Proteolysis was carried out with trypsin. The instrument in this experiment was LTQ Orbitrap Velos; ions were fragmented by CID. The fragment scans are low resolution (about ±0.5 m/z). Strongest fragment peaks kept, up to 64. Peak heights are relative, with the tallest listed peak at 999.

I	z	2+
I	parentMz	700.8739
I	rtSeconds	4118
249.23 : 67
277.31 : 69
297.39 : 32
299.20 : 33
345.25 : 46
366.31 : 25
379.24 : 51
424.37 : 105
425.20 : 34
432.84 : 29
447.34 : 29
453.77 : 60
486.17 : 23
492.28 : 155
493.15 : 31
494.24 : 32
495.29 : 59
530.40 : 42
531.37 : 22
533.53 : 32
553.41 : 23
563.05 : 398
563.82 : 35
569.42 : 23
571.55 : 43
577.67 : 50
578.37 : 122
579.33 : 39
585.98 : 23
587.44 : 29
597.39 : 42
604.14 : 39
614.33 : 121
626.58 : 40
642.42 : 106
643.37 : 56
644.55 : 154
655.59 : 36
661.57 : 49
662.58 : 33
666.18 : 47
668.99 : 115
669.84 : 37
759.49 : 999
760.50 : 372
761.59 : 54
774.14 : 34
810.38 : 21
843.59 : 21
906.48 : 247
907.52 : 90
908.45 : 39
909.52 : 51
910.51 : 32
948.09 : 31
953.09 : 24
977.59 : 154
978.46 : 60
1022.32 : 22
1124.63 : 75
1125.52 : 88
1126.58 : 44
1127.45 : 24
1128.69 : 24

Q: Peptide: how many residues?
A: It contains 12 residues.

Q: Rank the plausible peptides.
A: IYFAM[Oxidation]PAVFAVR (0.99)

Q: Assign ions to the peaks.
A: 345.25 (y3), 492.28 (y4), 759.49 (y7), 906.48 (y8), 453.77 (y8++), 977.59 (y9), 1124.63 (y10), 563.05 (y10++), 644.55 (y11++), 277.31 (b2), 424.37 (b3), 495.29 (b4), 642.42 (b5), 810.38 (b7), 909.52 (b8), 249.23 (a2), 614.33 (a5), 425.20 (b3 M+1), 493.15 (y4 M+1), 643.37 (b5 M+1), 760.50 (y7 M+1), 907.52 (y8 M+1), 910.51 (b8 M+1), 978.46 (y9 M+1)

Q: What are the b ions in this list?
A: b2, b3, b4, b5, b7 and b8.

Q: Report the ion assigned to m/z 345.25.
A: The peak at m/z 345.25 is y3: the last 3 residues (AVR), charge 1+.

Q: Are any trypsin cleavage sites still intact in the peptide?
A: No missed cleavages.

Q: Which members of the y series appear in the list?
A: y3, y4, y7, y8, y9, y10 and y11.